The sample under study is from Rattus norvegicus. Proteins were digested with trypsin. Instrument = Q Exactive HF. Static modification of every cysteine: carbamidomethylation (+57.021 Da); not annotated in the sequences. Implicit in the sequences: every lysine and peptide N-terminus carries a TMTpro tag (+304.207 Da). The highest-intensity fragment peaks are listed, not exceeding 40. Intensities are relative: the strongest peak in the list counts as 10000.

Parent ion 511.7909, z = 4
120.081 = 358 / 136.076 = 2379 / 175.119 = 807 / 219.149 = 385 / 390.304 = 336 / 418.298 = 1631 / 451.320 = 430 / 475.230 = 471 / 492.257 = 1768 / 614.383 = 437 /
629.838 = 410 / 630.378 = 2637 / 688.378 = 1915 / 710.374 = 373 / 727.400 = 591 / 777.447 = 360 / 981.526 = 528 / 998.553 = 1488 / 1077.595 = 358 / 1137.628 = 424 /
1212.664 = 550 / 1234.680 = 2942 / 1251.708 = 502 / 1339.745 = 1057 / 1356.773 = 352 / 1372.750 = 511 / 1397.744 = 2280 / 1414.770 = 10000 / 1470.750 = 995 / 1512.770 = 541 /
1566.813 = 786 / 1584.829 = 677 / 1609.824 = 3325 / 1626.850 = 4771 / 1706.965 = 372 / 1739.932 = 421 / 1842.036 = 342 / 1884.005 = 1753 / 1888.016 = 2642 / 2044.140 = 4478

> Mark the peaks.
175.12 is y1 +R | 492.26 is y4 +PGY | 688.38 is y6 +PV | 998.55 is y9 +PGR | 1251.71 is y11 +PR | 1414.77 is y12 +Y | 1626.85 is y14 +PD | 418.30 is b1 +L | 630.38 is b3 +PD | 1356.77 is b9 | 1706.97 is b13 | 475.23 is y4-NH3 | 981.53 is y9-NH3 | 1137.63 is y10-NH3 | 1234.68 is y11-NH3 | 1397.74 is y12-NH3 | 1512.77 is y13-NH3 | 1609.82 is y14-NH3 | 1339.75 is b9-NH3 | 390.30 is a1 | 2044.14 is precursor | 136.08 is imm Y

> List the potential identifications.
- LPDYPRPGRPVPGYR - almost certain, 99%